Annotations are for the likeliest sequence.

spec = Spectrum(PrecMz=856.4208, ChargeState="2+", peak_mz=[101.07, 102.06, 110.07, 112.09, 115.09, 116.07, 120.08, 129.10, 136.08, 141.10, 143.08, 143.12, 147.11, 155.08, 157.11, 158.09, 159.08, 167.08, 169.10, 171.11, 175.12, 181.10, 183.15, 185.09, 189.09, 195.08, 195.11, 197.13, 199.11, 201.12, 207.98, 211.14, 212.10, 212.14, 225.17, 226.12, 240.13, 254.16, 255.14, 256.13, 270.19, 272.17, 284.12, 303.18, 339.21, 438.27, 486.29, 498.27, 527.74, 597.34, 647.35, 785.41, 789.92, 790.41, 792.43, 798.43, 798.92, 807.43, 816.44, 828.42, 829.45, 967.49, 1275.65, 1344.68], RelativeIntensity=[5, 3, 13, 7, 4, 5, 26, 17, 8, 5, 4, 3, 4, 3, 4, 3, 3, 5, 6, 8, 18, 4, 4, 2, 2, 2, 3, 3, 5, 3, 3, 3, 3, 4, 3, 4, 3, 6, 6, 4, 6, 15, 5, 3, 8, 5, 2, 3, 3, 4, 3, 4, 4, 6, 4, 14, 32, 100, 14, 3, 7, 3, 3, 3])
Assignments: y1 +R 175.12 | y2 +P 272.17 | y8 829.45 | y12 1275.65 | b2 +RL 270.19 | y1-H2O 157.11 | y1-NH3 158.09 | y2-H2O 254.16 | y2-NH3 255.14 | b3-H3PO4 339.21 | b7-H3PO4 785.41 | prec-H3PO4++ 807.43 | int(PA-CO) 141.10 | int(AS) 159.08 | int(PA) 169.10 | int(NP) 212.10 | int(PAS) 256.13 | imm. Q 101.07 | imm. R-NH3 112.09 | imm. F 120.08
Plausible peptides: {"RLS(ph)FGQNPASSSKPR": "probable"}
PTMs: phosphorylation on S3 | Theoretical neutral mass: 1710.8203 Da | Intensity explained: 50% | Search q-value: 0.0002 | Protein match: PH domain-containing protein (NCU02750, Q7SGA0) | Position in protein: 528-542 | Residues whose order the peaks leave open: R1-L2, F4-N7, P8-K13

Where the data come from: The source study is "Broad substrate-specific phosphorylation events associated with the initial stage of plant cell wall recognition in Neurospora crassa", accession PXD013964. The sample was prepared from Neurospora crassa. Conditions of this sample: strain: FGSC 2489; genotype: wild type; medium: Vogel's salts, pre-grown on 2% sucrose; treatment: D-galacturonic acid + L-rhamnose; dose: 1 mM each; time: 2 minute; extract: IMAC phosphopeptide enrichment. Enzyme: trypsin. Acquisition instrument: Q Exactive.